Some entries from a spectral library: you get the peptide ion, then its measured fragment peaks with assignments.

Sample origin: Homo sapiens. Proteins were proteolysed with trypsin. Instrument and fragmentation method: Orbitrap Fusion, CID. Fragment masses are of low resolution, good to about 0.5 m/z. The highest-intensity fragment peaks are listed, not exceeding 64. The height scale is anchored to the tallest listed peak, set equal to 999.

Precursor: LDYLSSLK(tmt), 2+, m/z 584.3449
249.10 31
277.27 23
375.36 39
376.30 999 y1
377.30 159 y1 isotope
392.17 238 b3
393.21 61 b3 isotope
433.04 30
461.25 88
461.86 30
470.51 214 y6 2+
477.25 130
478.26 59
479.29 40
487.29 24 b4-H2O
489.44 374 y2
490.41 117 y2 isotope
493.00 23
501.30 59
505.26 272 b4
506.27 72 b4 isotope
512.30 28
524.26 28
529.24 21
538.87 46
546.34 24
548.44 36
554.82 29
557.84 83
564.41 40
566.53 266
571.56 34
574.48 63
575.51 265 p-H2O 2+
576.41 338 y3
577.40 118 y3 isotope
578.29 24
592.21 65
593.25 27
614.45 54
627.44 74
628.34 22
637.37 25
643.11 34
644.27 43
645.42 41
660.48 32
661.36 109 b6-H2O
662.35 62 b6-H2O isotope
663.46 688 y4
664.43 260 y4 isotope
679.42 130 b6
680.41 52 b6 isotope
687.33 27
750.48 28
756.36 77
757.38 26
764.46 35 a7
774.41 248 b7-H2O
775.45 130 b7-H2O isotope
776.55 143 y5
777.50 46 y5 isotope
792.49 348 b7
793.42 104 b7 isotope
Match confidence: 99%

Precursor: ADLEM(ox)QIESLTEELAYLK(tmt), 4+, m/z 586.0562
245.26 88 y2 2+
313.22 86
326.85 125 y3 2+
376.33 999 y1
377.28 135 y1 isotope
395.20 151
409.26 67 b7 2+
410.24 111
438.27 75
461.28 130
468.32 72
473.57 118
489.36 421 y2
494.36 70
495.25 138
496.26 190
497.22 159
508.43 68 b9-H2O 2+
509.25 72
524.38 71
547.92 191 y7 2+
550.31 70
553.29 142
558.10 112
563.88 96
564.93 327 b10-H2O 2+
566.80 186
568.31 651
569.33 203
573.18 108
574.07 77
574.98 79
576.59 157
577.52 128
598.49 171 y8 2+
604.48 77
612.38 104
618.41 159
624.42 152 b11 2+
647.35 157
650.18 337
651.37 69
652.32 184 y3
654.95 91 y9 2+
656.20 486
680.17 69
698.63 164 y10 2+
704.28 70 b6
723.54 109 y4
753.70 92
763.06 158 y11 2+
809.99 147 b14 2+
811.17 70
817.40 92 b7
820.49 103
836.60 255 y5
845.47 545 b15 2+
846.44 85
858.66 111
918.11 352 b16-H2O 2+
919.27 98
927.07 352 b16 2+
928.26 76
1015.53 109
Match confidence: 99%